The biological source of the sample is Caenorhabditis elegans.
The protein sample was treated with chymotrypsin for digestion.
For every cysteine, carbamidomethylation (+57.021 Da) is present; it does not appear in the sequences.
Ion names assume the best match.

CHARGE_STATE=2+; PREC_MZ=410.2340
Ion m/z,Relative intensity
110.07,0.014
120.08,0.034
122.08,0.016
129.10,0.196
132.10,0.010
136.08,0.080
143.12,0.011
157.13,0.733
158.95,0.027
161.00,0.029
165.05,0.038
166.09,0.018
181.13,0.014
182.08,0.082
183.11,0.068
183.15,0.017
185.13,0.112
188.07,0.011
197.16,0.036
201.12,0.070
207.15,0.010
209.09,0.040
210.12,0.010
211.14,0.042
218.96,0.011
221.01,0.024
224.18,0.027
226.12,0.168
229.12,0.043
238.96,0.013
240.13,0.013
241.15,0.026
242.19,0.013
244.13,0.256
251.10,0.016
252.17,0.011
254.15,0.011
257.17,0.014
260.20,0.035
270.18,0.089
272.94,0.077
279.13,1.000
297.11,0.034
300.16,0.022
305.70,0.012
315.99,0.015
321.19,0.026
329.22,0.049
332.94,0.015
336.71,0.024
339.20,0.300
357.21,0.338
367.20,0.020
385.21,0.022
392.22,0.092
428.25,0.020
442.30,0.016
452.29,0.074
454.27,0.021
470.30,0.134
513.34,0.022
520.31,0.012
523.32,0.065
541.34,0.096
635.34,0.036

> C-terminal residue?
Y = tyrosine.

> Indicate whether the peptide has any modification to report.
No modifications to list.

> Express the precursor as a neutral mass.
Multiplying (m/z − 1.00728) by 2 gives a neutral mass of 818.453 Da.

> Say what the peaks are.
182.08 -> y1 +Y, 279.13 -> y2 +P, 392.22 -> y3 +L, 520.31 -> y4 +K, 635.34 -> y5 +D, 185.13 -> b2 +AL, 300.16 -> b3 +D, 428.25 -> b4 +K, 541.34 -> b5 +L, 523.32 -> b5-H2O, 157.13 -> a2, 513.34 -> a5, 183.15 -> internal-LP-CO, 201.12 -> internal-LD-CO, 211.14 -> internal-LP, 229.12 -> internal-LD, 242.19 -> internal-KL, 244.13 -> internal-DK, 357.21 -> internal-LDK, 454.27 -> internal-DKLP, 470.30 -> internal-LDKL, 136.08 -> imm(Y)

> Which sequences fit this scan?
ALDKLPY
Probability: 99%

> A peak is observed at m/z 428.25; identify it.
The peak at m/z 428.25 comes from b4, that is, the first 4 residues (ALDK), charge 1+.

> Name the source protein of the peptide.
Citramalyl-CoA lyase, mitochondrial (C01G10.7, Q93167), residues 73 to 79.

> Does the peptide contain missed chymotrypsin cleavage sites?
Missed sites: 1, after L2.